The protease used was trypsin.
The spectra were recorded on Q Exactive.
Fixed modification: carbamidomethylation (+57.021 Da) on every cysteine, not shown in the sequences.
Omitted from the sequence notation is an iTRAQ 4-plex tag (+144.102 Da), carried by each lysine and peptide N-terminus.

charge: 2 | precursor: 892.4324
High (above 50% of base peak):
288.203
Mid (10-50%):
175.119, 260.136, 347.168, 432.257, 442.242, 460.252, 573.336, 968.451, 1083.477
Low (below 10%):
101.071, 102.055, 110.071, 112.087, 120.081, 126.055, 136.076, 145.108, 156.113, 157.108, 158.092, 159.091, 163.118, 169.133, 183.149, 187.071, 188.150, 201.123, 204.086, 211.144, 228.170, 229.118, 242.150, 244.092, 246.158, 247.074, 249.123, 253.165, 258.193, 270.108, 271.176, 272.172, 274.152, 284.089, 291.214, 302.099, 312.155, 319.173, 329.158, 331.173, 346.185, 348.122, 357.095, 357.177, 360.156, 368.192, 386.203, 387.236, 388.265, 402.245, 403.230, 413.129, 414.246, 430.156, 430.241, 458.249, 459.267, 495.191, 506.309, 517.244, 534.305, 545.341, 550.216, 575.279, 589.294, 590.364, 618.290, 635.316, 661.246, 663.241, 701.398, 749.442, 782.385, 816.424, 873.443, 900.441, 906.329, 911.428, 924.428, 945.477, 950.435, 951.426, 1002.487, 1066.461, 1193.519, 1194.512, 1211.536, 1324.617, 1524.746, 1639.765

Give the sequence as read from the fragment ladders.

Charge 2+ and m/z 892.4324 put the neutral mass of the precursor at 1782.850 Da.

y series, reading in from the C-terminus, initial value water plus a proton (19.018):
y1 175.119: +156.101 = R
y2 288.203: +113.084 = L/I
y3 403.230: +115.027 = D
y5 635.316: +232.086 = a gap that could be M + T
y6 782.385: +147.069 = F
y7 911.428: +129.043 = E
y8 968.451: +57.023 = G
y9 1083.477: +115.026 = D
y10 1211.536: +128.059 = Q
y11 1324.617: +113.081 = L/I
y13 1524.746: +200.129 = a gap that could be L/I + S, or T + V
Last y ion to whole peptide (MH+): 259.11 = D with the terminal +144.10

Here is the b series, read from the N-terminus and starting from a proton (1.007):
b1 260.136: +259.129 = D with the terminal +144.10
b2 347.168: +87.032 = S
b3 460.252: +113.084 = L/I
b4 573.336: +113.084 = L/I
b5 701.398: +128.062 = Q
b6 816.424: +115.026 = D
b7 873.443: +57.019 = G
b8 1002.487: +129.044 = E

So far the sequence reads DSLLQDGEF<232.086>DLR, with masses in place of the unread parts. L = Leu or Ile.

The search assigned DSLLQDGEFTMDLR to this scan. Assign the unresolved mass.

232.086 = TM (calculated 232.088)
Peptide mass: 1782.858 Da (calculated).

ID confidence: 0.99
Assignments:
101.07 immonium Q
102.06 immonium E
112.09 immonium R-NH3
120.08 immonium F
145.11 intact tag
157.11 y1-H2O
158.09 y1-NH3
175.12 y1
187.07 int(GE)
201.12 int(SL)
229.12 int(DL)
242.15 int(LQ)
244.09 int(QD)
247.07 int(MD)
249.12 int(FT)
260.14 b1
271.18 y2-NH3
284.09 int(DGE-H2O)
288.20 y2
302.10 int(DGE)
319.17 a2
329.16 b2-H2O
347.17 b2
348.12 int(TMD)
357.18 int(LQD)
360.16 int(MDL)
386.20 y3-NH3
403.23 y3
430.16 int(QDGE)
432.26 a3
442.24 b3-H2O
460.25 b3
495.19 int(FTMD)
517.24 y4-NH3
545.34 a4
573.34 b4
618.29 y5-NH3
635.32 y5
701.40 b5
782.39 y6
816.42 b6
873.44 b7
911.43 y7
950.44 y8-H2O
951.43 y8-NH3
968.45 y8
1002.49 b8
1083.48 y9
1193.52 y10-H2O
1194.51 y10-NH3
1211.54 y10
1324.62 y11
1524.75 y13